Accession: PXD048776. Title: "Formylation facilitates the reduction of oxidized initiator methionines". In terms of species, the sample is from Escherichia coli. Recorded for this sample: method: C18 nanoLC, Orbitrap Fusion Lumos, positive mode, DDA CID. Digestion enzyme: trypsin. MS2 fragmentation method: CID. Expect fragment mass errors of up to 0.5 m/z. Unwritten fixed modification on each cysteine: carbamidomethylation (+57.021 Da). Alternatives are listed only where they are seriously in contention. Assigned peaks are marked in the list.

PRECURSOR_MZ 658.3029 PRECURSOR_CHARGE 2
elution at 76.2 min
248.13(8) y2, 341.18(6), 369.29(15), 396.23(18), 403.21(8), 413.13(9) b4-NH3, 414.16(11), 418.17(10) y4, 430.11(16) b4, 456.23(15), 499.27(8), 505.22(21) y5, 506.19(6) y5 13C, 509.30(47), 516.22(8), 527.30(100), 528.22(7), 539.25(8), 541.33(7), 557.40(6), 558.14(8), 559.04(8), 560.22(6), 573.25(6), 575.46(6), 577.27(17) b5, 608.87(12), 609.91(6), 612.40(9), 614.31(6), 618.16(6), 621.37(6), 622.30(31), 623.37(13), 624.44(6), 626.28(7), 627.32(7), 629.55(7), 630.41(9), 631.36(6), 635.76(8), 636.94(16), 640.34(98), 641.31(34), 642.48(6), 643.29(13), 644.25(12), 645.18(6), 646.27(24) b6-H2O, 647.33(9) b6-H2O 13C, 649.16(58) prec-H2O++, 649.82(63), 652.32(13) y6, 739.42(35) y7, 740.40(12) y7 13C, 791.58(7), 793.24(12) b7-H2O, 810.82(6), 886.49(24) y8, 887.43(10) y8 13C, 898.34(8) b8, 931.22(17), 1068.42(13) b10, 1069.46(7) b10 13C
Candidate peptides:
* (-17.03)-QNGM(+15.99)FSFSGLTK, probability 99%
Monoisotopic mass: 1314.5914 Da | Precursor mass error: -0.1 ppm | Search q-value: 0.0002 | Species: Escherichia coli | Neutral mass: 1314.591 Da | Order not shown by the fragments: Q1-M4, G9-L10, T11-K12